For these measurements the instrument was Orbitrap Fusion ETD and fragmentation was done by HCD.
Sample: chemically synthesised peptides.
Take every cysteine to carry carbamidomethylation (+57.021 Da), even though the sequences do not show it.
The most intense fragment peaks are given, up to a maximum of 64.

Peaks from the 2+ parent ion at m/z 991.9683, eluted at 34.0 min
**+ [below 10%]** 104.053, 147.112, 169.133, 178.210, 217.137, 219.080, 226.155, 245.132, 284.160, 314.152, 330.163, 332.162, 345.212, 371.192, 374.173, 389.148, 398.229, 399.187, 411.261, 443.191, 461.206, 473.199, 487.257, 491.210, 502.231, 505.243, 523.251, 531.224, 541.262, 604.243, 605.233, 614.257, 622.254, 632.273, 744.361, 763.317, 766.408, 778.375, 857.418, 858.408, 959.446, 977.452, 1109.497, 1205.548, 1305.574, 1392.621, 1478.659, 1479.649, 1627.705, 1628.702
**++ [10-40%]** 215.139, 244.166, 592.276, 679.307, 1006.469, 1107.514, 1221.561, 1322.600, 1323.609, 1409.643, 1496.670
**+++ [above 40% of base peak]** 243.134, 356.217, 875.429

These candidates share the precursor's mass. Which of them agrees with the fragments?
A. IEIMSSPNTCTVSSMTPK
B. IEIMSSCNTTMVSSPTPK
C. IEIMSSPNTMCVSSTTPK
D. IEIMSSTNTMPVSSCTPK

D, which is IEIMSSTNTMPVSSCTPK. Number of matched b and y ions: 10 for A, 10 for B, 10 for C and 20 for D.

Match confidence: very high, 99%
Peaks accounted for:
ion	m/z
y1 +K	147.112
y2 +P	244.166
y3 +T	345.212
y4 +C	505.243
y5 +S	592.276
y6 +S	679.307
y7 +V	778.375
y8 +P	875.429
y9 +M	1006.469
y10 +T	1107.514
y11 +N	1221.561
y12 +T	1322.600
y13 +S	1409.643
y14 +S	1496.670
y15 +M	1627.705
b2 +IE	243.134
b3 +I	356.217
b4 +M	487.257
b9	977.452
b11 +MP	1205.548
y2-H2O	226.155
y8-H2O	857.418
y12-NH3	1305.574
y13-NH3	1392.621
y14-NH3	1479.649
b7-H2O	744.361
b8-H2O	858.408
b9-H2O	959.446
a2	215.139
internal IM-CO	217.137
internal MS	219.080
internal IM	245.132
internal PVS	284.160
internal IMS-H2O	314.152
internal IMS	332.162
internal PVSS	371.192
internal EIM	374.173
internal EIMS	461.206
internal PVSSC	531.224
internal PVSSCT	632.273
immonium M	104.053
y12 isotope	1323.609
y15 isotope	1628.702